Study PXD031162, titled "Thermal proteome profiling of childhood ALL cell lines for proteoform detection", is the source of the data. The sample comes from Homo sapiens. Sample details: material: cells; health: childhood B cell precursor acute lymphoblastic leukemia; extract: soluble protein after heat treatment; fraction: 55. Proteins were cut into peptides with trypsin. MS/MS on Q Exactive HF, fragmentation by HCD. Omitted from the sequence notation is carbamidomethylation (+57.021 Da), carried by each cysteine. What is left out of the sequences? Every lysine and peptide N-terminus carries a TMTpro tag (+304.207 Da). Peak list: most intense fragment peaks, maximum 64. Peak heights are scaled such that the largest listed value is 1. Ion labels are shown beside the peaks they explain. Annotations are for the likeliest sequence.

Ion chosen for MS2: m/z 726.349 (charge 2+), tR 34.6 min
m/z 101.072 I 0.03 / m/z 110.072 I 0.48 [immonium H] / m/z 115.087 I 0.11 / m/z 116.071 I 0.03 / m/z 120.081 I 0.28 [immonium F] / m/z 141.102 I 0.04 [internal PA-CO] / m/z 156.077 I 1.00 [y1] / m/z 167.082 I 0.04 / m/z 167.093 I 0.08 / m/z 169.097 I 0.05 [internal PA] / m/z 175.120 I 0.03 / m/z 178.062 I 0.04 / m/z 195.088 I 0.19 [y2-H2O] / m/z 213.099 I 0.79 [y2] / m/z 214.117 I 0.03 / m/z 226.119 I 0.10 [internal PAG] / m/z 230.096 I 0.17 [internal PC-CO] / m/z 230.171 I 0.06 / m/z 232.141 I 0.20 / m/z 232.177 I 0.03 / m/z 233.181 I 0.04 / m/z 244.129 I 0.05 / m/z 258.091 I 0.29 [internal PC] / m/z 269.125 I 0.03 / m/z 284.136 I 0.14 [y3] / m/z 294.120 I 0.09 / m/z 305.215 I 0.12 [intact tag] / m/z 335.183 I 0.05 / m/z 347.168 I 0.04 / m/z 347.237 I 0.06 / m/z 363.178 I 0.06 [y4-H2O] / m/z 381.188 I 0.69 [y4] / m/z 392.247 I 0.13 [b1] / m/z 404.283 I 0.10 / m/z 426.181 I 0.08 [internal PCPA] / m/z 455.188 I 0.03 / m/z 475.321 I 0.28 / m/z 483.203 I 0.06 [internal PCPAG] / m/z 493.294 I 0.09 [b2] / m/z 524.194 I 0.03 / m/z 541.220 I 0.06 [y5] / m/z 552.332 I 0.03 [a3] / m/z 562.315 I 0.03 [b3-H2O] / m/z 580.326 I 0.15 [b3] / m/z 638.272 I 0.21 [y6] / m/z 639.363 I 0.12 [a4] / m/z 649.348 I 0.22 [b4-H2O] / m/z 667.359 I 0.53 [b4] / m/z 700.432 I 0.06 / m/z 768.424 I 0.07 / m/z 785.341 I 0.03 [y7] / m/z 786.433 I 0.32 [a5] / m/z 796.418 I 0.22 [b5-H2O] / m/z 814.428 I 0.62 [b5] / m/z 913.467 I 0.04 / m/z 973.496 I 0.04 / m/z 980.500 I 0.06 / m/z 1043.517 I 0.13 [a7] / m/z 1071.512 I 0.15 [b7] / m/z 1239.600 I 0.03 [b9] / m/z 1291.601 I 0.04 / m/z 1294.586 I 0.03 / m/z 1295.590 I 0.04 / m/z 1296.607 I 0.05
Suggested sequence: STSSFPCPAGH (prob. 0.99)
Modified residues: only the fixed ones | Intensity explained: 80% | Bonds covered: 10 of 10 | From protein: Galectin-3-binding protein (LGALS3BP, Q08380) | Location: 555-565 | Organism: Homo sapiens | Measured neutral mass: 1450.683 Da | Order not fixed by the main ion series: none